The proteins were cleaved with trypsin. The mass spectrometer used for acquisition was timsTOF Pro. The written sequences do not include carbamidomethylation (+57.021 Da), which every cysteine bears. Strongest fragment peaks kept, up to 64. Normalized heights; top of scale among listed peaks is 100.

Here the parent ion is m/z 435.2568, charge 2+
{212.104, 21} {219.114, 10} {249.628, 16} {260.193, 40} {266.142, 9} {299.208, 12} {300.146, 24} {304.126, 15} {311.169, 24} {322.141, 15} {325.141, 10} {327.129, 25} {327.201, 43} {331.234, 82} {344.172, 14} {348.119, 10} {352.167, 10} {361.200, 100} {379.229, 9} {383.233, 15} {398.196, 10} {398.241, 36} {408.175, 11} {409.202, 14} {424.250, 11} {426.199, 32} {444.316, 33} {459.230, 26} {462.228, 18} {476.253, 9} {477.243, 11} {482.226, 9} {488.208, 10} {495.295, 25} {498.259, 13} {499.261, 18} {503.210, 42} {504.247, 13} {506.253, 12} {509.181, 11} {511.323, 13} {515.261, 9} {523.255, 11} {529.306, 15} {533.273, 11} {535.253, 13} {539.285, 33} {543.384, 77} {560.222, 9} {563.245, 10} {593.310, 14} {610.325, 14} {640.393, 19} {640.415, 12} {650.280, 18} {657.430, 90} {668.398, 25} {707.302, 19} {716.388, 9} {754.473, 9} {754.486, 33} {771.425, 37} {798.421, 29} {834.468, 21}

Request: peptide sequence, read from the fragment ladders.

Given a precursor m/z of 435.2568 and a charge of 2+, the neutral mass equals 868.499 Da.

For the y series, read from the C-terminus and start from water plus a proton (19.018):
y2 260.193: +241.175 = a mass that would fit K + L/I
y3 331.234: +71.041 = A
y4 444.316: +113.082 = L/I
y5 543.384: +99.068 = V
y6 657.430: +114.046 = N
y7 754.486: +97.056 = P
Taking the last y ion from MH+ leaves 115.02 = D

Stepping through the b ions from the N-terminus, beginning from a proton (1.007):
b? 327.129: +326.122 = perhaps Y + Y
b? 426.199: +99.070 = V
b? 539.285: +113.086 = L/I
b? 610.325: +71.040 = A
From the last b ion to the whole peptide (MH+, less water): 241.17 = a mass that would fit K + L/I

Reading, N- to C-terminus: DPNVLA[241.175] (unresolved stretches are given as masses). I and L are not distinguished.

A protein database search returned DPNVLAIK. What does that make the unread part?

241.175 = IK (calculated 241.179)
The whole peptide comes to 868.502 Da, against 868.499 measured.

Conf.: confident
Peak labels: {"260.193": "y2", "331.234": "y3", "444.316": "y4", "543.384": "y5", "657.430": "y6", "754.486": "y7", "327.129": "b3", "426.199": "b4", "539.285": "b5", "610.325": "b6", "640.393": "y6-NH3", "311.169": "int. PNV", "327.201": "int. NVL", "398.241": "int. NVLA", "495.295": "int. PNVLA"}